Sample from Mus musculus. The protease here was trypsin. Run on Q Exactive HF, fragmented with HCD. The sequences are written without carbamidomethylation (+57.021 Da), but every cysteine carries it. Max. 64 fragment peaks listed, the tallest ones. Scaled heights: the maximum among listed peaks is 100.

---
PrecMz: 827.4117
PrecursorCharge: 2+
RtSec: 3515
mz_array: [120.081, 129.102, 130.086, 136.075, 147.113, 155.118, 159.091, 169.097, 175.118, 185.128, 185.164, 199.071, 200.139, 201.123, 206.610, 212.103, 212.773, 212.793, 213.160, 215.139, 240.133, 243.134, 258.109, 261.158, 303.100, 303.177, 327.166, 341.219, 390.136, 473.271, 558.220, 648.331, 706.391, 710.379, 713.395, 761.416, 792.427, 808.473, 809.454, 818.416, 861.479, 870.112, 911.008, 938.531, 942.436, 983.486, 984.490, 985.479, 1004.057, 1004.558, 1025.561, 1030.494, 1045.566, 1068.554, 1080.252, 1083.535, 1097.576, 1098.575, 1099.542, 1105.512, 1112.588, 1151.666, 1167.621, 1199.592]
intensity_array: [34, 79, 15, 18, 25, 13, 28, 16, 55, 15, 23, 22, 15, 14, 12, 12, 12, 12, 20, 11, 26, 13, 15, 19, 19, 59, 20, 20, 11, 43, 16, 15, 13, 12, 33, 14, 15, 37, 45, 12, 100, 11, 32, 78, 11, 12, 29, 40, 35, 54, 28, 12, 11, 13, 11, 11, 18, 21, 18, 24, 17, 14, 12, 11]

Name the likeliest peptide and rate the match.
(ac)-MESPAASPPASLPQTK 99%

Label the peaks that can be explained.
129.102 (y1-H2O+) | 130.086 (y1-NH3+) | 147.113 (y1+) | 303.100 (b2+) | 390.136 (b3+) | 473.271 (y4+) | 558.220 (b5+) | 818.416 (prec-H2O++) | 938.531 (y9+) | 1025.561 (y10+) | 1167.621 (y12+)

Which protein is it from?
Dual specificity mitogen-activated protein kinase kinase 3 (Map2k3, O09110), residues 1 to 16.